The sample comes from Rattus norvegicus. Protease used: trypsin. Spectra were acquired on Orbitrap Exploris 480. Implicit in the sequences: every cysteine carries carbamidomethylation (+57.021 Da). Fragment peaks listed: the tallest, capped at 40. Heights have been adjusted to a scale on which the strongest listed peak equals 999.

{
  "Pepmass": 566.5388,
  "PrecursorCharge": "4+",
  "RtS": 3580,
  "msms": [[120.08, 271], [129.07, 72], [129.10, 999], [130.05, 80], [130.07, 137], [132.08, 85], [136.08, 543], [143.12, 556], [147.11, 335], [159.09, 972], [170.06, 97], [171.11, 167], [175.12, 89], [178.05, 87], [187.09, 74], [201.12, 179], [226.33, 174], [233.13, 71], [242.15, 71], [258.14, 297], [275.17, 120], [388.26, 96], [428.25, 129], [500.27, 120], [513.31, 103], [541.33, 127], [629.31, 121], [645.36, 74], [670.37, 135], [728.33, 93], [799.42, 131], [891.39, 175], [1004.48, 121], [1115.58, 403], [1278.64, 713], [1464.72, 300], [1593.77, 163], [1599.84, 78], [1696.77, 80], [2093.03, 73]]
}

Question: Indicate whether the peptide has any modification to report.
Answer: No, none to report.

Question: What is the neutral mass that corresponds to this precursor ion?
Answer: (m/z − 1.00728) × 4 = 2262.126 Da.

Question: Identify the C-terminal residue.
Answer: It is lysine (K).

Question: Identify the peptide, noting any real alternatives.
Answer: AVKELEEWYARQDEQLQK (99%)

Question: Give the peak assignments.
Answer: 147.11 [y1], 275.17 [y2], 388.26 [y3], 645.36 [y5], 1115.58 [y9], 1278.64 [y10], 1464.72 [y11], 1593.77 [y12], 2093.03 [y16], 171.11 [b2], 428.25 [b4], 541.33 [b5], 670.37 [b6], 799.42 [b7], 129.10 [y1-H2O], 258.14 [y2-NH3], 143.12 [a2], 242.15 [int(QL)], 500.27 [int(KELE)], 136.08 [Y immonium], 159.09 [W immonium]